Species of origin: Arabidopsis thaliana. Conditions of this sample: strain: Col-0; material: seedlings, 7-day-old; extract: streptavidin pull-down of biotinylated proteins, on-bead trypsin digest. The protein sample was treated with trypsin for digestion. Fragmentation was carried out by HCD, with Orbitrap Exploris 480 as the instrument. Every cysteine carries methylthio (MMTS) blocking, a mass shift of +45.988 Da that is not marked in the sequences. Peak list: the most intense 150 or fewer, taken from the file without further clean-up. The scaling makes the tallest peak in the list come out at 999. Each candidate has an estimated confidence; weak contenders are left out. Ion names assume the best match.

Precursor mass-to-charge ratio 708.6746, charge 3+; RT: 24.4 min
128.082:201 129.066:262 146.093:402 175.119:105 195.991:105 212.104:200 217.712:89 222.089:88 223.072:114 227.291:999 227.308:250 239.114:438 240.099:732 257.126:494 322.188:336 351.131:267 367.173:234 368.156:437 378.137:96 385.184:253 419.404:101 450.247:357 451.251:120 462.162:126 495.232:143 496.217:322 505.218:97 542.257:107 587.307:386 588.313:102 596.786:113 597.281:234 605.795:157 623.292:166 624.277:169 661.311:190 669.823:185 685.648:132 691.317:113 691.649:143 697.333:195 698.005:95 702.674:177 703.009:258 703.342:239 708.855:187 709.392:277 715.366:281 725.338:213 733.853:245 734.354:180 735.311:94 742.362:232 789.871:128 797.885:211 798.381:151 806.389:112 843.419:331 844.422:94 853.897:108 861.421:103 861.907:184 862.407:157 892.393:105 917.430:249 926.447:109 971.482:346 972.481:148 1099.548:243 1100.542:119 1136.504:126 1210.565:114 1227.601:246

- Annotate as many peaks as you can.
  175.12 y1+ +R, 322.19 y2+ +F, 450.25 y3+ +Q, 587.31 y4+ +H, 715.37 y5+ +Q, 843.42 y6+ +Q, 971.48 y7+ +Q, 1099.55 y8+ +Q, 1227.60 y9+ +Q, 742.36 y11++ +QQ, 806.39 y12++ +Q, 257.13 b2+ +QQ, 385.18 b3+ +Q, 1210.57 y9-NH3+, 605.80 y9-NH3++, 669.82 y10-NH3++, 733.85 y11-NH3++, 797.89 y12-NH3++, 861.91 y13-NH3++, 239.11 b2-H2O+, 240.10 b2-NH3+, 367.17 b3-H2O+, 368.16 b3-NH3+, 495.23 b4-H2O+, 496.22 b4-NH3+, 623.29 b5-H2O+, 624.28 b5-NH3+, 1136.50 b9-NH3+, 702.67 parent-H2O+++, 451.25 y3+ isotope, 588.31 y4+ isotope, 703.01 parent-H2O+++ isotope, 703.34 parent-H2O+++ 2nd isotope, 734.35 y11-NH3++ isotope, 798.38 y12-NH3++ isotope, 844.42 y6+ isotope, 862.41 y13-NH3++ isotope, 972.48 y7+ isotope, 1100.54 y8+ isotope

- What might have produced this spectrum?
  1) QQQQQQQQQQQQHQFR [99%]